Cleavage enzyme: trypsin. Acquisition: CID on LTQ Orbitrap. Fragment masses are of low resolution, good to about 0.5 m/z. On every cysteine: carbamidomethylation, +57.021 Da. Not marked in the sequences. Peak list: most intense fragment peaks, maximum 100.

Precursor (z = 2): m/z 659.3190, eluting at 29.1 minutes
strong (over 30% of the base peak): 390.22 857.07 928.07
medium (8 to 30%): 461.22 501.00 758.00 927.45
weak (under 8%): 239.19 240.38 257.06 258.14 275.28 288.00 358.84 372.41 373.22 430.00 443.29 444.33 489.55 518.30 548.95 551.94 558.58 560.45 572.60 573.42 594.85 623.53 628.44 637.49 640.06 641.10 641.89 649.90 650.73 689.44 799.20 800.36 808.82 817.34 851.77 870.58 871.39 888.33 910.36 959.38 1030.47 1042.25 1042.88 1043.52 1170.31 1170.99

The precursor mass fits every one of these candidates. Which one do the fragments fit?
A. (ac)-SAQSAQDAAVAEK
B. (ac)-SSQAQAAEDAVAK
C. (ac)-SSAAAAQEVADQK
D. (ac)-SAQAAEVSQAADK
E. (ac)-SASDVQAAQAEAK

Candidate C. The b and y ion matches total 2 for A, 1 for B, 19 for C, 1 for D and 3 for E.

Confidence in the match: 99%
Ion assignments: 258.14 -> y(2)-NH3+, 275.28 -> y(2)+, 288.00 -> b(3)+, 373.22 -> y(3)-NH3+, 390.22 -> y(3)+, 430.00 -> b(5)+, 461.22 -> y(4)+, 501.00 -> b(6)+, 560.45 -> y(5)+, 689.44 -> y(6)+, 758.00 -> b(8)+, 799.20 -> y(7)-H2O+, 817.34 -> y(7)+, 857.07 -> b(9)+, 888.33 -> y(8)+, 928.07 -> b(10)+, 959.38 -> y(9)+, 1030.47 -> y(10)+